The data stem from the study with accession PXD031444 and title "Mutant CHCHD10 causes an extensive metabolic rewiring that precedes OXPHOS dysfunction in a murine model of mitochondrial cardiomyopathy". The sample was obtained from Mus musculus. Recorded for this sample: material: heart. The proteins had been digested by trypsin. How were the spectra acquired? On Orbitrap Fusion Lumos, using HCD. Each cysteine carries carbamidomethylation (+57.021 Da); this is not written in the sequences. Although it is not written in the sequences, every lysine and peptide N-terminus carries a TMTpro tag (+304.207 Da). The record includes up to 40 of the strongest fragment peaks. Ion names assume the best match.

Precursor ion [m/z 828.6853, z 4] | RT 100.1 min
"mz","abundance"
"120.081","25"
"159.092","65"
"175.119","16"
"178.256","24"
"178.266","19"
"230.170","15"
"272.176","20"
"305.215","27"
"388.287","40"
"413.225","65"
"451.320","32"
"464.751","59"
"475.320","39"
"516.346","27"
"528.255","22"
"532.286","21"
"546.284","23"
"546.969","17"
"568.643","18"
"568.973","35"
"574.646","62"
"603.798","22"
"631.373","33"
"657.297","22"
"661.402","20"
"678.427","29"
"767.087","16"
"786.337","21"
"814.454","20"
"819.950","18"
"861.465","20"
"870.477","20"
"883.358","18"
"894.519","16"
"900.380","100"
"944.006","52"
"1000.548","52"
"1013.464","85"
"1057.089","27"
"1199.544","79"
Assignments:
120.081	imm(F)
159.092	imm(W)
175.119	y1
305.215	intact tag
413.225	y3
464.751	b5 2+
475.320	b2
528.255	y4
546.284	b6 2+
546.969	b8 3+
603.798	b7 2+
657.297	y5
661.402	b3
767.087	b13 3+
786.337	y6
814.454	b4
819.950	b8 2+
861.465	b9-H2O 2+
870.477	b9 2+
883.358	y7-NH3
900.380	y7
944.006	b10 2+
1000.548	b11 2+
1013.464	y8
1057.089	b12 2+
1199.544	y9
Call: GIWH(ox)NYDKTFLIWINEEDHTR, very likely, 85%
PTMs: oxidation on H4; Calculated mass: 3310.7020 Da; Intensity explained: 71%; Cleavages seen: 18 of 20; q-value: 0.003; Protein: Creatine kinase S-type, mitochondrial (Ckmt2, Q6P8J7); Protein's organism: Mus musculus; Observed mass: 3310.712 Da